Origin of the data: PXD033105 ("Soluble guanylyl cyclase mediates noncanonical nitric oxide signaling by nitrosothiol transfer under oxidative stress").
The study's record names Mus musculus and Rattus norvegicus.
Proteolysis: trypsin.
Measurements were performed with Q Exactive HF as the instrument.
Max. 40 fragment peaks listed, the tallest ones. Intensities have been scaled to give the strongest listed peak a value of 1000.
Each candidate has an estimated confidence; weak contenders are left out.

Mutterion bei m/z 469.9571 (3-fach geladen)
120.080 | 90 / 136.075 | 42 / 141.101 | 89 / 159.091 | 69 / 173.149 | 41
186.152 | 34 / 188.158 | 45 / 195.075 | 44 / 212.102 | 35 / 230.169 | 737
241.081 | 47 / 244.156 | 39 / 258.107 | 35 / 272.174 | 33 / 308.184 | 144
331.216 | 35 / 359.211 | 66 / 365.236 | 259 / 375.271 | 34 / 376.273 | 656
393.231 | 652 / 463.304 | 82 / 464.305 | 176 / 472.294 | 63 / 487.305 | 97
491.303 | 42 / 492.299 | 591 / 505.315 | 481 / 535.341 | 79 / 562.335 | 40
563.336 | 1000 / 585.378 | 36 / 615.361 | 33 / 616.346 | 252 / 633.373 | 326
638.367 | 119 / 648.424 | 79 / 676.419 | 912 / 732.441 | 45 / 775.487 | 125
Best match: (+229.16)-YVALVQEK(+229.16)
Match probability: 0.95
Modifications: a TMT 6/10/11-plex tag on the N-terminus and a TMT 6/10/11-plex tag on K8
Theoretical neutral mass: 1406.8539 Da
Share of listed intensity explained: 87%
Cleavages seen: 7 of 7
Measured neutral mass: 1406.849 Da
Order not fixed by the main ion series: none
Explained peaks: {"136.08": "immonium Y", "230.17": "tag ion", "244.16": "y2-H2O++", "258.11": "int. QE", "308.18": "y3-H2O++", "365.24": "a1", "376.27": "y1", "393.23": "b1", "464.31": "a2", "487.31": "y2-H2O", "492.30": "b2", "505.32": "y2", "535.34": "a3", "563.34": "b3", "615.36": "y3-H2O", "616.35": "y3-NH3", "633.37": "y3", "648.42": "a4", "676.42": "b4", "732.44": "y4", "775.49": "b5"}